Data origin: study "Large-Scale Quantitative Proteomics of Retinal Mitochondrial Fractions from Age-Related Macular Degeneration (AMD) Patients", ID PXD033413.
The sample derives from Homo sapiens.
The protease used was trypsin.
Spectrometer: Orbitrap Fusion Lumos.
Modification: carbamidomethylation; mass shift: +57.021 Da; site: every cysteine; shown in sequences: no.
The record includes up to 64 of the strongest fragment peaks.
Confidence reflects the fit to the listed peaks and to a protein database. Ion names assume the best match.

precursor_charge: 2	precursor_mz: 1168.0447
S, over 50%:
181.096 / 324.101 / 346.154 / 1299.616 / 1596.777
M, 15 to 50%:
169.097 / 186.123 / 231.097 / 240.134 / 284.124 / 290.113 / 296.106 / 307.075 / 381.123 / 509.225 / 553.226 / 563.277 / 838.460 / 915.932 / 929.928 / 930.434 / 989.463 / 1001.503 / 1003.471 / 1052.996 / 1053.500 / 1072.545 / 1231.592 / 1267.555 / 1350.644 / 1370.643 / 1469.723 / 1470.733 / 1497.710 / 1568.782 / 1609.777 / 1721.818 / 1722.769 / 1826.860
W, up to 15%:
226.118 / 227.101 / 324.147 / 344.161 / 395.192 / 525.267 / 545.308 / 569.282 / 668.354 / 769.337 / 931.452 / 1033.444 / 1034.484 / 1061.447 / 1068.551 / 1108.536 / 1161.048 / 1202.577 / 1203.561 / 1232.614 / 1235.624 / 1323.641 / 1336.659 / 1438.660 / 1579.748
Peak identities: 231.10 y(2) | 1068.55 y(10) | 1231.59 y(11) | 1826.86 y(16) | 324.10 b(2) | 381.12 b(3) | 509.23 b(4) | 769.34 b(6) | 1033.44 b(8) | 1267.56 b(10) | 1721.82 b(15) | 929.93 b(16)^2 | 1003.47 b(17)^2 | 1053.00 b(18)^2 | 296.11 a(2) | 346.15 int. CGK | 930.43 b(16)^2 isotope | 1053.50 b(18)^2 isotope
Rank 1: YCGKPYTYAYGLGLNHFVPD, 99%
Modified residues: only the fixed ones
Chemical formula: C110H151N25O30S
Calculated mass: 2334.0779 Da
Precursor error: -1.3 ppm
Intensity explained: 39%
Bond coverage: 11 of 19
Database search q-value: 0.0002
Protein match: Retinoid isomerohydrolase (RPE65, Q16518)
Residues: 426-445
Taxon: Homo sapiens
Residues whose order the peaks leave open: Y1-C2, P5-Y6, T7-Y8, G11-N15, P19-D20